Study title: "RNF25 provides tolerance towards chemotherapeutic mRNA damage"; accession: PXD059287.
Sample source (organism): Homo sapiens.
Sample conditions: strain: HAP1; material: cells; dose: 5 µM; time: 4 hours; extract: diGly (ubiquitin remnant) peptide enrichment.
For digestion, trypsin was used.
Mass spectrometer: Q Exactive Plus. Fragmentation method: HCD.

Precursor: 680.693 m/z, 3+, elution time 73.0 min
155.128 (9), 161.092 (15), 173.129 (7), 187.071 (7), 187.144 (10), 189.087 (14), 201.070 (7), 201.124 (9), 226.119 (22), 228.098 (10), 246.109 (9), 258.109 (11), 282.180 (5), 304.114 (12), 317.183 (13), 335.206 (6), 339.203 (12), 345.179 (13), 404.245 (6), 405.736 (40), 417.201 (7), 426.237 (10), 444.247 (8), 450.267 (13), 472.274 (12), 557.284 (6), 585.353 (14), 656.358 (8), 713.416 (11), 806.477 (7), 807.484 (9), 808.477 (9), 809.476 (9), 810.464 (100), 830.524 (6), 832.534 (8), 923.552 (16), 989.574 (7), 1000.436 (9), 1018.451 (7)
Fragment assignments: y7 at 810.464 | y7²⁺ at 405.736 | int(PQ) at 226.119 | y8 at 923.552 | a2 at 161.092 | y5 at 585.353 | b2 at 189.087 | b4 at 345.179 | a4 at 317.183 | y4 at 472.274 | int(LPQ) at 339.203 | y6 at 713.416 | b5-H2O at 426.237 | b3-H2O at 228.098 | b10-H2O at 1000.436 | y1 at 155.128 | b3 at 246.109 | int(VT) at 201.124 | b5 at 444.247 | b10 at 1018.451 | int(VT-CO) at 173.129
Putative IDs:
#1 TSGVVTSC[+125.0477]TGVLPQLSMVK[+8.0142]	probable
Source protein: DNA replication licensing factor MCM2 (MCM2, P49736) | Residues: 308-326 | Taxon: Homo sapiens | Neutral mass: 2039.057 Da